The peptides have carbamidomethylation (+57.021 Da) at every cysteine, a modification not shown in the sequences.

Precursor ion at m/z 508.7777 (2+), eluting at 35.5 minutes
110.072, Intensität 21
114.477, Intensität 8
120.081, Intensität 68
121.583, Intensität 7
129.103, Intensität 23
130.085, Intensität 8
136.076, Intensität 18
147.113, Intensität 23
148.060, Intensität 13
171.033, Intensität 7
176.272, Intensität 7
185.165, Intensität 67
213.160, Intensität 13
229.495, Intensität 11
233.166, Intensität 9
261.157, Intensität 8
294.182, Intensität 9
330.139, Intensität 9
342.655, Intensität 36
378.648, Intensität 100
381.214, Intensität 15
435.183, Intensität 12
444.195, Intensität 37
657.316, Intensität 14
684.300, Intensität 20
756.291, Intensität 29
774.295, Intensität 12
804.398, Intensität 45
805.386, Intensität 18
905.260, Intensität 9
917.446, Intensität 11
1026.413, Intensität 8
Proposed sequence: VIFFESFK
Certainty: 99%
Modified residues: none
Chemical formula: C52H73N9O12
Monoisotopic mass: 1015.5379 Da
Precursor mass error: +2.9 ppm
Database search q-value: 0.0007
Observed mass: 1015.541 Da
Order not shown by the fragments: V1-I2, F3-E5
Marked peaks: 147.113 [y1]; 294.182 [y2]; 381.214 [y3]; 804.398 [y6]; 213.160 [b2]; 129.103 [y1-H2O]; 130.085 [y1-NH3]; 185.165 [a2]; 120.081 [Imm-F]

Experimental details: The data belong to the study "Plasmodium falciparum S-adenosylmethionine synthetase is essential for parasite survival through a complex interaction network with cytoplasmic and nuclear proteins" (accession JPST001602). enzyme=trypsin. Fragmentation was done with HCD.